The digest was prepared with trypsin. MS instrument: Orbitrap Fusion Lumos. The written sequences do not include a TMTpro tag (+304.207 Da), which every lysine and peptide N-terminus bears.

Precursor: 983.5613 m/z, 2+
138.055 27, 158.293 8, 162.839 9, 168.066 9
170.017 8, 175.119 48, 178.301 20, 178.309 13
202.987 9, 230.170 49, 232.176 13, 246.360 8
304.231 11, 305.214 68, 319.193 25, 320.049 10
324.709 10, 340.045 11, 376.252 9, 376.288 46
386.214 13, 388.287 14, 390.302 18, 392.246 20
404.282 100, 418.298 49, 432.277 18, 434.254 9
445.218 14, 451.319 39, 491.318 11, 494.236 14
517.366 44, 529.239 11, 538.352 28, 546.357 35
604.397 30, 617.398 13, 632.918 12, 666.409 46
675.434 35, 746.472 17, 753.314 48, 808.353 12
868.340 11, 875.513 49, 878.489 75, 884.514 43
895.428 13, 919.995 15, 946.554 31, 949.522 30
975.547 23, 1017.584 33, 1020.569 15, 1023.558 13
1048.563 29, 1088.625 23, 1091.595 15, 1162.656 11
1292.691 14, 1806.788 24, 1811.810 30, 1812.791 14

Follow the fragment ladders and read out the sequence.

Precursor at m/z 983.5613 and 2+, hence neutral mass 1965.108 Da.

y series, C-terminal residue first, counted from water plus a proton (19.018):
y1 451.319: +432.301 = K(+304.21)
y2 538.352: +87.033 = S
y 666.409: +128.057 = possibly Q, or A + G
y 878.489: +212.080 = possibly D + P
y 949.522: +71.033 = A
y 1020.569: +71.047 = A
y 1091.595: +71.026 = A
Beyond the last y ion, up to the whole peptide (MH+): 874.52 = a gap of unknown composition

For the b series, read from the N-terminus and start from a proton (1.007):
b1 404.282: +403.275 = V with the terminal +304.21
b2 517.366: +113.084 = L/I
b3 604.397: +87.031 = S
b4 675.434: +71.037 = A
b5 746.472: +71.038 = A
b6 875.513: +129.041 = E
b7 946.554: +71.041 = A
b8 1017.584: +71.030 = A
b9 1088.625: +71.041 = A

Combined: VLSAAEAAA[212.080 Da][128.057 Da]SK. These steps give only the mass of each gap. L stands for leucine or isoleucine, which have the same mass.

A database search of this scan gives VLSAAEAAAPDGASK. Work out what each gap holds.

212.080 = PD (calculated 212.080)
128.057 = GA (calculated 128.059)
Calculated mass 1965.103 Da; observed 1965.108 Da.

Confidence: confident
Fragment annotation:
mz,ion
305.214,intact tag
376.288,a1+
404.282,b1+
451.319,y1+
517.366,b2+
538.352,y2+
604.397,b3+
666.409,y4+
675.434,b4+
746.472,b5+
875.513,b6+
878.489,y6+
946.554,b7+
949.522,y7+
1017.584,b8+
1020.569,y8+
1088.625,b9+
1091.595,y9+